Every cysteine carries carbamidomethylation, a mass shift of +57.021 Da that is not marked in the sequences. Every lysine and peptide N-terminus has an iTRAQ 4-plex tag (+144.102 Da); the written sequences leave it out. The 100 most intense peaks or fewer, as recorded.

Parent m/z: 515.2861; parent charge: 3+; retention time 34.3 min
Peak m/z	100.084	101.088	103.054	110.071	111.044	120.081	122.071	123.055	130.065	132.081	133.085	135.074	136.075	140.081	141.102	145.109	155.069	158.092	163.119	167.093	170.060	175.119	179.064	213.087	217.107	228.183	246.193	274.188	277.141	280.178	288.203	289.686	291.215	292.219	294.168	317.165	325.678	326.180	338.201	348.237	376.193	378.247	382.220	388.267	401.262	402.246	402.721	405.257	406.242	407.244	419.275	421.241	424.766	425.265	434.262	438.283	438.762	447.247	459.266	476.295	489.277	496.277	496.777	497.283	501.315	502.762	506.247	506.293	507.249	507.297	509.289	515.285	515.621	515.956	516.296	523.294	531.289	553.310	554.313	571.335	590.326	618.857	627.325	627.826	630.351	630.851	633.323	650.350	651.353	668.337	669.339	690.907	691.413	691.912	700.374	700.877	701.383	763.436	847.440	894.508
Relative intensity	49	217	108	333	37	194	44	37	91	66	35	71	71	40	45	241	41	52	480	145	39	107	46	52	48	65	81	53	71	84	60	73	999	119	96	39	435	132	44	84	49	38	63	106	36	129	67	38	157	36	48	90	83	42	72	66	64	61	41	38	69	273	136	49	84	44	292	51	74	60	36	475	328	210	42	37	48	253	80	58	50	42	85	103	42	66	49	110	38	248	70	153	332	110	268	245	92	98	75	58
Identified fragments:
m/z 291.215: y1 +K
m/z 406.242: y2 +D
m/z 553.310: y3 +F
m/z 668.337: y4 +D
m/z 894.508: y6 +LI
m/z 650.350: b4
m/z 325.678: b4++
m/z 763.436: b5 +L
m/z 382.220: b5++
m/z 438.762: b6++ +I
m/z 496.277: b7++ +D
m/z 627.325: b9++ +FD
m/z 274.188: y1-NH3
m/z 421.241: b2-NH3
m/z 633.323: b4-NH3
m/z 317.165: b4-NH3++
m/z 509.289: precursor-H2O+++
m/z 515.285: precursor+++
m/z 110.071: immonium H
m/z 120.081: immonium F
m/z 145.109: cleaved tag
m/z 292.219: y1 iso1
m/z 326.180: b4++ iso1
m/z 407.244: y2 iso1
m/z 496.777: b7++ iso1
m/z 497.283: b7++ iso2
m/z 515.621: precursor+++ iso1
m/z 515.956: precursor+++ iso2
m/z 554.313: y3 iso1
m/z 627.826: b9++ iso1
m/z 651.353: b4 iso1
m/z 669.339: y4 iso1
Assignment: HRPDLIDFDK (near certain)
Precursor error: -2.2 ppm
Matched intensity: 49%
Bond coverage: 6 of 9
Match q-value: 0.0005

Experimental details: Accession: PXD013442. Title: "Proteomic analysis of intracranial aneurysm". The sample analysed here came from Homo sapiens. Recorded for this sample: material: brain vessel tissue; groups in itraq mix: control and three intracranial aneurysm subgroups (pooled). Digestion of the proteins employed trypsin. Spectra were recorded on LTQ Orbitrap using HCD fragmentation.